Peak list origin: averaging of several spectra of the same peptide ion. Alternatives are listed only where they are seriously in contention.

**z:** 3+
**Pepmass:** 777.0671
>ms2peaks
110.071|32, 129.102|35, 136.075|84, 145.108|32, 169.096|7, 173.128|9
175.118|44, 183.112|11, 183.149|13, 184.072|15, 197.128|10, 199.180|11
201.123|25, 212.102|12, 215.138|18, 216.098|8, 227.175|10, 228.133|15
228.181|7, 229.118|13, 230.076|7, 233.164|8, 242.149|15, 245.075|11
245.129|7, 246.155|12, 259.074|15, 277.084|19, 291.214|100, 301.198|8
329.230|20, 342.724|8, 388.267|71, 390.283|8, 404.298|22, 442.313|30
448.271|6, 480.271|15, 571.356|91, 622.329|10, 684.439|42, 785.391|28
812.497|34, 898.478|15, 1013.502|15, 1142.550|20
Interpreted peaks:
- y1, 175.118
- y2, 246.155
- y5, 622.329
- y6, 785.391
- y7, 898.478
- y8, 1013.502
- y9, 1142.550
- b2, 329.230
- b3, 442.313
- b4, 571.356
- b5, 684.439
- b6, 812.497
- LL-CO internal, 199.180
- EV-CO internal, 201.123
- LL internal, 227.175
- EV internal, 229.118
- LQ internal, 242.149
- ED internal, 245.075
- M[Oxidation]E-H2O internal, 259.074
- M[Oxidation]E internal, 277.084
- immonium Y, 136.075
- intact tag, 145.108
Match: [iTRAQ4plex]-ALLELQM[Oxidation]EVEDIYQTFAR
Chance of being right: 99%
Modified residues: an iTRAQ 4-plex tag on the N-terminus and oxidation on M7
Formula: C101[13C]3H165N24[15N]O33S
Share of listed intensity explained: 57%
Bonds covered: 12 of 17
Stretches of unproven order: A1-L2, M7-V9, Q14-F16

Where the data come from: Sample organism: Plasmodium falciparum. For these spectra the fragmentation method was HCD.